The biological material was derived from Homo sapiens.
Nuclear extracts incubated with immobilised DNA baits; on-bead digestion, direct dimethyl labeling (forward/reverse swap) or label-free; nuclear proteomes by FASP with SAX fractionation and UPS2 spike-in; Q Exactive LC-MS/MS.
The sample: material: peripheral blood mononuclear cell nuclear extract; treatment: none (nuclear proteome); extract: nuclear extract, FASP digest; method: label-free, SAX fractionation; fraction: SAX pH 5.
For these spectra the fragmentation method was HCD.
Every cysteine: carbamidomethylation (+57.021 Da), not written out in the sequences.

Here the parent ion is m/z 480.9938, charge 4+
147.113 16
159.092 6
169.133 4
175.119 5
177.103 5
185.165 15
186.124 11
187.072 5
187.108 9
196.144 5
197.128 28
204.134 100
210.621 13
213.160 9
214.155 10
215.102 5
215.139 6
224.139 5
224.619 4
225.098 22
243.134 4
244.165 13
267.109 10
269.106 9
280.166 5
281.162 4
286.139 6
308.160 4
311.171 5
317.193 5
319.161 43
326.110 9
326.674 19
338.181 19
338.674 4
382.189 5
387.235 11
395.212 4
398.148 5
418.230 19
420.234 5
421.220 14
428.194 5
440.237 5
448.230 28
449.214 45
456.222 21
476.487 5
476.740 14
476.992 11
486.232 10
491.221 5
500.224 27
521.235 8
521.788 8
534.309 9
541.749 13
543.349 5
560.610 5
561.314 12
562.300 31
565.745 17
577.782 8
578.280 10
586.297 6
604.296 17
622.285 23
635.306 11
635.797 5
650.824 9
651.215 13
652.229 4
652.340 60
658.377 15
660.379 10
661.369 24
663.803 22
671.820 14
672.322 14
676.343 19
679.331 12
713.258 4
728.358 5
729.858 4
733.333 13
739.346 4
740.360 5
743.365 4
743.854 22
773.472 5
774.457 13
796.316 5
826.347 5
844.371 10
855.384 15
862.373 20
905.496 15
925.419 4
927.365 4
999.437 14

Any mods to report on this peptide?
None.

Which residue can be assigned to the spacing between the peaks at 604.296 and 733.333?
The gap equals 129.037 and corresponds to glutamate (E), which has a residue mass of 129.043.

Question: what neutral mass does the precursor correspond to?
1919.946 Da, from (m/z − 1.00728) × 4.

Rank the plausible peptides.
- QISHLVIMHEEGEVDGK (confidence 99%)

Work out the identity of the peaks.
147.113 -> y1; 185.165 -> int LV-CO; 186.124 -> y2-H2O; 187.072 -> int EG; 187.108 -> y2-NH3; 204.134 -> y2; 213.160 -> int LV; 214.155 -> a2; 215.102 -> int VD; 224.139 -> b2-H2O; 224.619 -> b4-H2O++; 225.098 -> int SH; 267.109 -> int HE; 269.106 -> int MH; 281.162 -> b5-H2O++; 286.139 -> int GEV; 311.171 -> b3-H2O; 319.161 -> y3; 338.181 -> int ISH; 382.189 -> int IMH; 387.235 -> b7-H2O++; 398.148 -> int MHE; 418.230 -> y4; 448.230 -> b4-H2O; 449.214 -> b4-NH3; 476.487 -> precursor-H2O++++; 476.740 -> precursor-NH3++++; 476.992 -> precursor-NH3++++ 13C; 491.221 -> y9-H2O++; 500.224 -> y9++; 560.610 -> y15+++; 561.314 -> b5-H2O; 562.300 -> b5-NH3; 565.745 -> y10++; 586.297 -> b10-NH3++; 604.296 -> y6; 622.285 -> y11++; 650.824 -> b11-NH3++; 660.379 -> b6-H2O; 661.369 -> b6-NH3; 671.820 -> y12++; 672.322 -> y12++ 13C; 679.331 -> b12-NH3++; 728.358 -> y13++; 733.333 -> y7; 743.365 -> b13-H2O++; 743.854 -> b13-NH3++; 773.472 -> b7-H2O; 774.457 -> b7-NH3; 844.371 -> y8-H2O; 862.373 -> y8; 905.496 -> b8-NH3; 999.437 -> y9